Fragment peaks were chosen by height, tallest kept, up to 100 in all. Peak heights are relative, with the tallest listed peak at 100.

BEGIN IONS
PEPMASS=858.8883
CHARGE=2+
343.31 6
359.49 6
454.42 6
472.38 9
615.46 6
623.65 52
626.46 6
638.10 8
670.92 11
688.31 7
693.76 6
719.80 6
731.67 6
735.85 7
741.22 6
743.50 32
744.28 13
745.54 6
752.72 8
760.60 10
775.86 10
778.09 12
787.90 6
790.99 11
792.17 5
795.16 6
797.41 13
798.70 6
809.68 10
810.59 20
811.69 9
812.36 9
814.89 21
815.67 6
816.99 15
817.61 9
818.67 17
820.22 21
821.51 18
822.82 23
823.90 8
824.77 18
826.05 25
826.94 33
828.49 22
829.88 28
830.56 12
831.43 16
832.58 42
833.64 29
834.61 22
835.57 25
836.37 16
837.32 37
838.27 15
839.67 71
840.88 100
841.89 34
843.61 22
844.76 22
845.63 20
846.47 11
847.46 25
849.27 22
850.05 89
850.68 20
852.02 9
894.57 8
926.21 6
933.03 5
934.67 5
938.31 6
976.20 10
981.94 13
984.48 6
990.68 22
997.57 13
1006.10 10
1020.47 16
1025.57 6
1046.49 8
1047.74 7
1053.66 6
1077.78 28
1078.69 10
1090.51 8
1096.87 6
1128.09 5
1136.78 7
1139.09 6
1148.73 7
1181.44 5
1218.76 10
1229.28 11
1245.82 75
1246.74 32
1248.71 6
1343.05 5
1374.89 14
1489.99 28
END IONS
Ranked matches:
- QVDEPASETQEQAER 99%
Chemical formula: C68H109N21O31
Calculated monoisotopic mass: 1715.7598 Da
Mass error: +1.3 ppm
Matched intensity: 26%
Bonds covered: 8 of 14
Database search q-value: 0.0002
Neutral mass: 1715.762 Da
Fragment assignments: 343.31: b3, 454.42: b4-H2O, 472.38: b4, 615.46: y5-NH3, 623.65: y11²⁺, 745.54: y13²⁺, 760.60: y6, 795.16: y14²⁺, 843.61: y7-H2O, 850.05: parent-H2O²⁺, 990.68: y8, 1077.78: y9, 1078.69: y9 M+1, 1148.73: y10, 1245.82: y11, 1246.74: y11 M+1, 1374.89: y12, 1489.99: y13

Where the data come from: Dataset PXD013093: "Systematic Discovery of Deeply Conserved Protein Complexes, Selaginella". Material from Selaginella moellendorffii was analysed. Sample conditions: run type: fraction series; material: green tissue; extract: native protein extract, size exclusion chromatography; fraction: SEC fraction 12. Protease: trypsin. Run on Orbitrap Fusion Lumos. Low-resolution MS/MS; allow 0.5 m/z on fragment masses.